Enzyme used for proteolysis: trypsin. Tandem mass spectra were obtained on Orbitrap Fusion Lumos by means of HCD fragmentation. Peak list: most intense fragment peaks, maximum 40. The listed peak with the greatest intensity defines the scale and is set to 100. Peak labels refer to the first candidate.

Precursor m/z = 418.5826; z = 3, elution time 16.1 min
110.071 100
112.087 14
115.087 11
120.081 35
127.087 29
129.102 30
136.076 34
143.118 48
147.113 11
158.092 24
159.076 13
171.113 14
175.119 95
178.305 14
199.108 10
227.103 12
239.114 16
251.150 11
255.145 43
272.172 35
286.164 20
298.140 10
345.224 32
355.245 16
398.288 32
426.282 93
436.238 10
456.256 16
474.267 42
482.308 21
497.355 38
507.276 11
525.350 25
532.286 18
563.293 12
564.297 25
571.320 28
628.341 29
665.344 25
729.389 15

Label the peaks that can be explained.
112.087 (immonium R-NH3); 120.081 (b2-NH3++); 143.118 (int. VA-CO); 158.092 (y1-NH3+); 159.076 (int. TG); 171.113 (int. VA); 175.119 (y1+); 199.108 (int. PE-CO); 227.103 (int. PE); 286.164 (y5++); 298.140 (int. PEA); 345.224 (y3+); 355.245 (b3+); 398.288 (a4+); 426.282 (b4+); 456.256 (y4-H2O+); 474.267 (y4+); 497.355 (a5+); 525.350 (b5+); 571.320 (y5+); 628.341 (y6+); 729.389 (y7+)

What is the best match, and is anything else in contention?
* RVVAVTGPEAVR - almost certain

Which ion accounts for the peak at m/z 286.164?
The peak at m/z 286.164 is assigned to y5++, which represents the last 5 residues (PEAVR), charge 2+.

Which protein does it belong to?
Alanine--tRNA ligase (O3P69_010690, A0AAW0TF76), residues 771 to 782.

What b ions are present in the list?
b3, b4 and b5.